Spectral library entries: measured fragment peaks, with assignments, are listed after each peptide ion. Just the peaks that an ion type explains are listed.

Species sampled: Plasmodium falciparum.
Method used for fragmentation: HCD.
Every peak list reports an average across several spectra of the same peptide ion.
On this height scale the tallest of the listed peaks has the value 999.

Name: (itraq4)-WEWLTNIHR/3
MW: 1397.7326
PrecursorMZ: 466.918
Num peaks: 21
110.071 388 imm(H)
145.108 298 tag ion
158.093 148 y1-NH3
159.092 597 imm(W)
175.119 901 y1
216.098 159 TN internal
294.168 98 y2-H2O
295.152 231 y2-NH3
312.178 551 y2
331.190 321 b1
425.263 450 y3
432.238 129 a2
460.233 879 b2
522.279 207 y4-NH3
539.306 904 y4
618.317 389 a3
622.341 95 y5-H2O
623.327 222 y5-NH3
640.353 999 y5
646.312 875 b3
759.396 181 b4
Certainty: 99%

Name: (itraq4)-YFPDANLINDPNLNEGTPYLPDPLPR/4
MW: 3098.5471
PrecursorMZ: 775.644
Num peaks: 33
136.076 100 imm(Y)
145.108 38 tag ion
175.119 44 y1
183.150 35 LP-CO internal
211.145 37 LP internal
212.104 169 PN internal
213.088 67 PD internal
228.135 56 NL internal
233.129 153 PY-CO internal
244.094 45 NE internal
255.146 67 y2-NH3
261.124 178 PY internal
272.173 77 y2
308.174 50 b1
325.188 76 PNL internal
327.131 35 NDP internal
347.699 47 y6(2+)
374.208 60 PYL internal
398.168 41 PDAN internal
439.231 40 PNLN internal
455.243 144 b2
482.310 999 y4
568.275 36 PNLNE internal
667.323 184 b4
694.390 312 y6
738.360 134 b5
807.475 72 y7
852.404 479 b6
965.489 221 b7
970.539 38 y8
1067.592 191 y9
1207.650 49 y11-H2O
1225.663 37 y11
Certainty: 99%

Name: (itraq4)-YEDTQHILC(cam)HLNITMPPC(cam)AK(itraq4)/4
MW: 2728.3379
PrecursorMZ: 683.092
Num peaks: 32
110.071 905 imm(H)
133.043 105 imm(C(cam))
136.076 347 imm(Y)
145.108 292 tag ion
200.140 96 LN-CO internal
228.135 160 LN internal
251.151 85 HI internal
291.215 801 y1
298.097 80 C(cam)H internal
308.173 92 b1
310.172 550 y4(2+)
358.698 880 y5(2+)
362.253 441 y2
365.193 83 HLN internal
411.181 95 LC(cam)H internal
459.708 382 b6(2+)
481.227 111 b10(3+)
516.251 184 b7(2+)
522.284 474 y3
552.243 320 b3
556.937 390 b12(3+)
572.792 122 b8(2+)
619.337 999 y4
652.808 174 b9(2+)
716.390 802 y5
721.338 259 b10(2+)
763.338 82 b5-H2O
781.350 269 b5
834.901 236 b12(2+)
918.409 150 b6
932.962 93 b14-H2O(2+)
1031.493 84 b7
Certainty: 99%

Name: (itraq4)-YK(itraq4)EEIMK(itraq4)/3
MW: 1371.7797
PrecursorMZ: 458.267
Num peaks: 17
145.109 208 tag ion
290.689 81 b2(2+)
291.215 728 y1
355.210 529 b3(2+)
402.247 100 K(itraq4)E internal
419.731 999 b4(2+)
422.255 890 y2
452.264 227 prec-H2O(3+)
476.272 221 b5(2+)
503.222 179 EEIM internal
533.313 450 y6(2+)
535.340 432 y3
541.793 76 b6(2+)
646.372 93 y4-H2O
664.383 182 y4
793.425 128 y5
838.455 133 b4
Certainty: 99%

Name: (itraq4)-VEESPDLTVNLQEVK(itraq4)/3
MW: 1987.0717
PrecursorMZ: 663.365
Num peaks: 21
145.108 205 tag ion
200.139 130 NL-CO internal
201.123 132 TV internal
213.086 165 PD internal
228.134 89 NL internal
258.108 85 QE internal
291.214 999 y1
390.282 409 y2
501.314 120 y3-H2O
502.262 278 b3
519.328 184 y3
571.283 203 b4-H2O
589.294 476 b4
629.374 84 y4-H2O
630.357 192 y4-NH3
647.383 159 y4
760.469 86 y5
801.373 645 b6
874.511 134 y6
914.458 134 b7
997.493 229 b8-H2O
Certainty: 99%